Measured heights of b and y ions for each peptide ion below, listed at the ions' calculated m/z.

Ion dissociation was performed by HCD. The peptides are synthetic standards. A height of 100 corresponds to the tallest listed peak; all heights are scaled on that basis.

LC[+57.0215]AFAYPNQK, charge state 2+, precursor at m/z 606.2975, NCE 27
147.11 3 y1
274.12 60 b2
275.17 3 y2
345.16 33 b3
389.21 3 y3
434.22 1 y7++
486.27 69 y4
492.23 5 b4
549.76 16 y9++
563.26 5 b5
649.33 34 y5
720.37 42 y6
726.33 5 b6
867.44 51 y7
937.42 1 b8
938.47 100 y8
1065.48 1 b9
1098.50 8 y9

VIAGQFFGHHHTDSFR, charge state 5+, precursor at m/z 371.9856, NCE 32
175.12 38 y1
213.16 100 b2
284.20 32 b3
322.19 11 y2
365.17 11 y9+++
381.68 32 y6++
409.22 81 y3
450.21 45 y7++
518.74 11 y8++
524.25 34 y4
547.25 24 y9++
620.78 21 y10++
625.29 70 y5
762.35 62 y6
899.41 36 y7

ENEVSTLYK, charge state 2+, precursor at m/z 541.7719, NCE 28
147.11 11 y1
244.09 9 b2
306.17 1 y5++
310.18 20 y2
355.71 1 y6++
373.14 7 b3
420.23 1 y7++
423.26 8 y3
472.20 1 b4
477.25 1 y8++
524.31 12 y4
611.34 100 y5
710.41 35 y6
839.45 23 y7
953.49 3 y8

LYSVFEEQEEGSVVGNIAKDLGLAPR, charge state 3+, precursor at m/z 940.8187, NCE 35
175.12 51 y1
272.17 47 y2
277.15 78 b2
364.19 49 b3
513.31 18 y5
612.86 21 y12++
626.40 43 y6
662.39 21 y13++
741.43 35 y7
783.95 23 y16++
848.47 21 y17++
869.52 19 y8
912.99 27 y18++
940.56 100 y9
1041.54 20 y20++
1179.60 50 y22++
1224.71 54 y12
1323.77 30 y13
1422.84 21 y14
1566.90 19 y16

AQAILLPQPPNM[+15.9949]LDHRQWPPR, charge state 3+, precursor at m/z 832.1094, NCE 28
200.10 20 b2
271.14 38 b3
384.22 21 b4
488.76 5 y7++
497.31 20 b5
610.39 6 b6
830.41 20 y13++
942.97 100 y15++
976.52 23 y7
999.51 20 y16++
1056.05 20 y17++
1112.59 6 y18++
1148.11 10 y19++

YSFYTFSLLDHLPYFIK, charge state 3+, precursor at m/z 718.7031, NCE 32
147.11 58 y1
251.10 48 b2
260.20 31 y2
398.17 14 b3
407.27 29 y3
573.32 8 y9++
667.38 100 y5
673.38 23 y11++
746.91 32 y12++
780.47 26 y6
797.44 51 y13++
878.97 20 y14++
917.52 30 y7
952.50 14 y15++
996.02 12 y16++
1032.55 36 y8
1145.64 37 y9
1258.72 10 y10
1345.75 28 y11
1492.82 11 y12
1593.87 14 y13

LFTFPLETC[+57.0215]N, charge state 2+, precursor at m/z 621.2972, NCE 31
133.06 83 y1
261.16 82 b2
293.09 97 y2
362.21 59 b3
394.14 66 y3
523.18 9 y4
733.32 100 y6
880.39 9 y7

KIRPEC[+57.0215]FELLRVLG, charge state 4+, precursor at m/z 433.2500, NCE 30
189.12 48 y2
242.19 19 b2
392.71 30 b6++
444.29 53 y4
466.24 67 b7++
481.60 79 b11+++
514.63 46 b12+++
530.77 78 b8++
557.38 100 y5
587.31 20 b9++
624.38 17 b5
670.46 42 y6
721.90 11 b11++
771.43 12 b12++

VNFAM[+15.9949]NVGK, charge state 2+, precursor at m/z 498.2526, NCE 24
147.11 3 y1
204.13 16 y2
214.12 64 b2
303.20 2 y3
318.16 1 y6++
361.19 11 b3
391.70 16 y7++
417.25 7 y4
432.22 2 b4
448.72 17 y8++
564.28 24 y5
579.26 4 b5
635.32 46 y6
693.30 2 b6
782.39 100 y7
792.37 7 b7
896.43 30 y8

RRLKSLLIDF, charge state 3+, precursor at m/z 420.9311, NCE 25
166.09 30 y1
281.11 20 y2
377.76 1 b6++
394.20 1 y3
426.29 1 b3
434.30 28 b7++
490.84 57 b8++
548.35 100 b9++
707.40 2 y6
867.59 1 b7

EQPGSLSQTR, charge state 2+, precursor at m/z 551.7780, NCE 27
175.12 1 y1
258.11 17 b2
276.17 1 y2
404.23 1 y3
412.18 1 b4
423.23 100 y8++
487.26 1 y9++
491.26 8 y4
499.21 1 b5
604.34 5 y5
612.30 1 b6
691.37 4 y6
748.39 6 y7
845.45 72 y8